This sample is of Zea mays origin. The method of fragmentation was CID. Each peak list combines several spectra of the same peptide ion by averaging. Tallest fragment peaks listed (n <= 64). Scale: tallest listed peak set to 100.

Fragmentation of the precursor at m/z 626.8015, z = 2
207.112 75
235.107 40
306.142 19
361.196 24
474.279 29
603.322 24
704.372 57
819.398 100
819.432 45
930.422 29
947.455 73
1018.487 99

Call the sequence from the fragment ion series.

The 2+ precursor at m/z 626.8015 corresponds to a neutral mass of 1251.588 Da.

y ladder (C-terminus first), start = water + proton (19.018):
y2 361.196: +342.178 = a gap (could be R + W, in either order)
y3 474.279: +113.083 = L/I
y4 603.322: +129.043 = E
y5 704.372: +101.050 = T
y6 819.398: +115.026 = D
y7 947.455: +128.057 = Q
y8 1018.487: +71.032 = A
From the last y ion to the intact peptide (MH+): 234.11 = a gap (could be A + Y, or F + S, or H + P, in either order)

b ladder (N-terminus first), start = proton (1.007):
b2 235.107: +234.100 = a gap (could be A + Y, or F + S, or H + P, in either order)
b3 306.142: +71.035 = A

Partial sequence: <234.100>AQDTEL<342.178>. Mass does not tell L from I, so L stands for either.

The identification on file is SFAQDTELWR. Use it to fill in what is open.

- SF: calculated 234.100, observed 234.100
- WR: calculated 342.180, observed 342.178
Its calculated mass is 1251.588 Da, and the precursor gives 1251.588.

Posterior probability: 0.99
Explained peaks:
361.196,y2
474.279,y3
603.322,y4
704.372,y5
819.398,y6
947.455,y7
1018.487,y8
235.107,b2
306.142,b3
930.422,y7-NH3
207.112,a2